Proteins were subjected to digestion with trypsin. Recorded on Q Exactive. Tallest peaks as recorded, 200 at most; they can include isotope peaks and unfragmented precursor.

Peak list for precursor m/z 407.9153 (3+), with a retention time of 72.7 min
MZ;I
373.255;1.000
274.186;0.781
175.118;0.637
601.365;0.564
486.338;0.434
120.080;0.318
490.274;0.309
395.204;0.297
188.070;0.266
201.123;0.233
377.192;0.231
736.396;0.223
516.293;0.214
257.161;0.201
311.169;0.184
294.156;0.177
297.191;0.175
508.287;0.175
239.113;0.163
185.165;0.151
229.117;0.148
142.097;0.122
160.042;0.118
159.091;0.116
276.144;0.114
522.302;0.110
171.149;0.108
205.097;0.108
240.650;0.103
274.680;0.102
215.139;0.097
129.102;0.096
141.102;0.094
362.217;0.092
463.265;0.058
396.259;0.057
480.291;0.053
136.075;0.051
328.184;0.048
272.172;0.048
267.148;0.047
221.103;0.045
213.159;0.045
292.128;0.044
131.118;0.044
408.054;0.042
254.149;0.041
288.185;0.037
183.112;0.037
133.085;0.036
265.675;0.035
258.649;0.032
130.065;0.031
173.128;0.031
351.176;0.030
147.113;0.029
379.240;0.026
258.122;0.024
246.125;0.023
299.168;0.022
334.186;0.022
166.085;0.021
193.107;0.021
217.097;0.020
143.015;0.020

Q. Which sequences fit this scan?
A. GVHTLLDLVVR [confident, 99%]

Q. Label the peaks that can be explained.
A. y1 = 175.118, y2 = 274.186, y3 = 373.255, y4 = 486.338, y5 = 601.365, b3 = 294.156, b4 = 395.204, b5 = 508.287, b7 = 736.396, y2-NH3 = 257.161, b3-H2O = 276.144, b4-H2O = 377.192, b5-H2O = 490.274, a2 = 129.102, a5 = 480.291, LV-CO internal = 185.165, LD-CO internal = 201.123, LV internal = 213.159, TL internal = 215.139, HT-H2O internal = 221.103, LD internal = 229.117, HT internal = 239.113, DLV internal = 328.184

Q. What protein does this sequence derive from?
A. Exosome complex component RRP41 (Exosc4, Q921I9), residues 223 to 233.